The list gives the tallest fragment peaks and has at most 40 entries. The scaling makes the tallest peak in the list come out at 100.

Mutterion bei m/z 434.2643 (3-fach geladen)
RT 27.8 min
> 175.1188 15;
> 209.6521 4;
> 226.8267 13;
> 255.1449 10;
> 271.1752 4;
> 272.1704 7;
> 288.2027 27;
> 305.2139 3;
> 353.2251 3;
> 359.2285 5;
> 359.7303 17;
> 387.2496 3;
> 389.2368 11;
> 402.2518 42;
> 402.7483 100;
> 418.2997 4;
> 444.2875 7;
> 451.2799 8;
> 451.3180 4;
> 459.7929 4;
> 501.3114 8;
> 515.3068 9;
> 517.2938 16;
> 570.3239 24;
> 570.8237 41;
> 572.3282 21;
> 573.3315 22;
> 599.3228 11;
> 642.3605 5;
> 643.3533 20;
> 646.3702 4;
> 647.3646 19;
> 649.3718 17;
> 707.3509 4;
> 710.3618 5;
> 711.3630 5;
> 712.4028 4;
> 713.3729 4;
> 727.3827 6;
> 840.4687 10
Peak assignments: 175.1188 (y1 +R) | 272.1704 (y2 +P) | 599.3228 (y5 +AQQ) | 727.3827 (y6 +Q) | 840.4687 (y7 +L) | 387.2496 (b4(2+)) | 451.2799 (b5(2+) +Q) | 515.3068 (b6(2+) +Q) | 255.1449 (y2-NH3) | 710.3618 (y6-NH3) | 305.2139 (tag ion)
Best match: (tmtpro)-RLQAQQPR
Conf.: 0.99
Mods: a TMTpro tag on the N-terminus; Molecular formula: C49[13C]7H98N18[15N]2O15; Calculated mass: 1299.7696 Da; Share of listed intensity explained: 16%; Backbone bonds with an ion: 7 of 7; Source protein: Sulfatase N-terminal domain-containing protein (Bd0476, Q6MQJ0); Residues: 437-444; Species: Bdellovibrio bacteriovorus; Measured neutral mass: 1299.771 Da

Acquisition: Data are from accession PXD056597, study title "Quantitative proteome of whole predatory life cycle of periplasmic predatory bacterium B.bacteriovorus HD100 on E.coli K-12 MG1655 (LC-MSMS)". Origin (species): Bdellovibrio bacteriovorus HD100. The sample: strain: HD100 and K-12 MG1655; material: cell pellet; genotype: wild type; medium: Ca/HEPES buffer. Peptides were produced with trypsin as the protease. The instrument used was Orbitrap Fusion Lumos.